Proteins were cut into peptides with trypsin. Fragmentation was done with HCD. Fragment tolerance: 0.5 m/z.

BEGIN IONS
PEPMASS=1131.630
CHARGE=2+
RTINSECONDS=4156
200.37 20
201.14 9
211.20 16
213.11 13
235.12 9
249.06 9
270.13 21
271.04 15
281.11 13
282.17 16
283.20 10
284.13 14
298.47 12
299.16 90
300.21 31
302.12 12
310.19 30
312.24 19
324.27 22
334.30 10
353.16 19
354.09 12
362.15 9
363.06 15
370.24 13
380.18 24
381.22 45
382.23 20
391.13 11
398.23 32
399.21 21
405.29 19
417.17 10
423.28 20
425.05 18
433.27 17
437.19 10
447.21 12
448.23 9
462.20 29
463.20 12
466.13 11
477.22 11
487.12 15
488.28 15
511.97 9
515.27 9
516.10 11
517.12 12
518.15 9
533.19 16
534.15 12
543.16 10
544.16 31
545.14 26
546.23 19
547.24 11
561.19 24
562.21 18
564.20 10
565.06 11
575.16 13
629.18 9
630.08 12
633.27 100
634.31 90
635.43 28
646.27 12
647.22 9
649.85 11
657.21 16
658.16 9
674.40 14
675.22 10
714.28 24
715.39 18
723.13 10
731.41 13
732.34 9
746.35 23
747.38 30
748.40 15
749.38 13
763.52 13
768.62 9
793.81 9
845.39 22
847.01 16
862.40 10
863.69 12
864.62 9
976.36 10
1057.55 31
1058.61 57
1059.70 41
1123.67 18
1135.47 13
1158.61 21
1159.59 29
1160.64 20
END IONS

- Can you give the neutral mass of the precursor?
  The neutral mass is 2261.245 Da, from (m/z − 1.00728) × 2.

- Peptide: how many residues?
  20 residues in total.

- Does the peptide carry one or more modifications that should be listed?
  The answer is no.

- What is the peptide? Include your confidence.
  QAVVYLGMIETPDVLPLLYK
Estimated probability: 99%
Lower-ranked matches: none close

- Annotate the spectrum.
  310.19 [y2] | 423.28 [y3] | 633.27 [y5] | 746.35 [y6] | 1057.55 [y9] | 1158.61 [y10] | 299.16 [b3] | 398.23 [b4] | 561.19 [b5] | 674.40 [b6] | 731.41 [b7] | 862.40 [b8] | 281.11 [b3-18] | 282.17 [b3-17] | 380.18 [b4-18] | 381.22 [b4-17] | 543.16 [b5-18] | 544.16 [b5-17] | 657.21 [b6-17] | 714.28 [b7-17] | 370.24 [a4] | 533.19 [a5] | 646.27 [a6] | 845.39 [y7 or b8-17] | 658.16 [b6-17 iso1]

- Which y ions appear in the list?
  y2, y3, y5, y6, y9 and y10.

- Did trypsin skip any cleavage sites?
  Zero.

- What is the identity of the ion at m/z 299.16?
  At m/z 299.16 the ion is b3, which denotes the first 3 residues (QAV), charge 1+.